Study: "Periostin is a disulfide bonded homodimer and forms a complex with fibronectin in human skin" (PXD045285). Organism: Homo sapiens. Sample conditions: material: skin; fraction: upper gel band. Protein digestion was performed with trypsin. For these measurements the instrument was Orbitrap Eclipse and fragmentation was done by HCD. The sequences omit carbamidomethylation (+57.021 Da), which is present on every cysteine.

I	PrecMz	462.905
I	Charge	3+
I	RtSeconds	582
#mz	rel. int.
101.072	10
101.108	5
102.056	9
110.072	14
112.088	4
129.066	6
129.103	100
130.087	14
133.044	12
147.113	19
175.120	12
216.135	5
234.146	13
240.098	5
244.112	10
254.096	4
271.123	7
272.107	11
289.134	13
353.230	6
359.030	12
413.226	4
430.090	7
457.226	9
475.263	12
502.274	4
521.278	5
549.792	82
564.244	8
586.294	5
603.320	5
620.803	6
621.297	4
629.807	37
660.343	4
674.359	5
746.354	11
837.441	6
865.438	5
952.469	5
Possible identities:
  KCPVRPPSCASK (0.90)
PTMs: only the fixed ones
Formula: C57H99N19O17S2
Explained intensity: 69%
Residues whose order the peaks leave open: P3-R5, P6-A10
Peaks accounted for:
mz,ion
129.103,y1-H2O
549.792,y10^2+
629.807,y11^2+
147.113,y1
130.087,y1-NH3
289.134,b2
234.146,y2
133.044,imm. C(cam)
746.354,y7
272.107,b2-NH3
457.226,p-NH3^3+
271.123,b2-H2O
353.230,int PVR
620.803,b11^2+
101.108,a1
216.135,y2-H2O
112.088,imm. R-NH3
621.297,y11-NH3^2+
Apparently also in the isolation window: HPEAEM[Oxidation]AQNSVR [z=3] - y1 175.120, y4 475.263, b5 564.244, y5 603.320, y6 674.359